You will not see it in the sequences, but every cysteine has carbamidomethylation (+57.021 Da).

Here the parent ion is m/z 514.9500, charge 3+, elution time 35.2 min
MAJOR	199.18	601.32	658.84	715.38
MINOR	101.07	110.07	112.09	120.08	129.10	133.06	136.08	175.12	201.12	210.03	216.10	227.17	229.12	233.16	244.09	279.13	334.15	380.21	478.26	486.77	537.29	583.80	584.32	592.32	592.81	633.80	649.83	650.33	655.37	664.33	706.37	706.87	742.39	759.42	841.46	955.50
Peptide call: ILDQTNVSAAAQRR [99%]
Formula: C63H111N23O22
Monoisotopic mass: 1541.8274 Da
Error: +0.5 ppm
Matched intensity: 89%
Bonds covered: 7 of 13
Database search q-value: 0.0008
Protein: Heterogeneous nuclear ribonucleoprotein U (HNRNPU, Q00839)
Residues: 578-591
Protein's organism: Homo sapiens
Neutral mass: 1541.828 Da
Termini: one end was not made by the enzyme
Residues whose order the peaks leave open: N6-V7, S8-R13
Peaks accounted for: y_12(2+) (658.84), y_13(2+) (715.38), y_11(2+) (601.32), a_2 (199.18), y_10(2+) (537.29), y_11-NH3(2+) (592.81), b_2 (227.17), y_12-NH3(2+) (650.33), y_7-NH3 (742.39), y_9(2+) (486.77), y_1 (175.12), y_11-H2O(2+) (592.32), y_12-H2O(2+) (649.83), internal DQ (244.09), y_13-H2O(2+) iso1 (706.87), y_5-NH3 (584.32), y_13-H2O(2+) (706.37), y_7(2+) (380.21), y_6-NH3 (655.37), R-NH3 immonium (112.09), y_7 (759.42), Q immonium (101.07), y_8-NH3 (841.46), internal LD (229.12), internal LD-CO (201.12), y_9-NH3(2+) (478.26), internal TN (216.10), y_9-NH3 (955.50)

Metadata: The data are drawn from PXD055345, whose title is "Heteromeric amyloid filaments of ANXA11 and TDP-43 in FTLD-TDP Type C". Origin (species): Homo sapiens. Experimental condition: material: prefrontal cortex, sarkosyl-insoluble filament extract; clinical group: FTLD-TDP type C; extract: sarkosyl-insoluble, chymotrypsin digest; fraction: 4. Proteins were subjected to digestion with chymotrypsin. Note that the data were acquired on Q Exactive Plus with HCD fragmentation.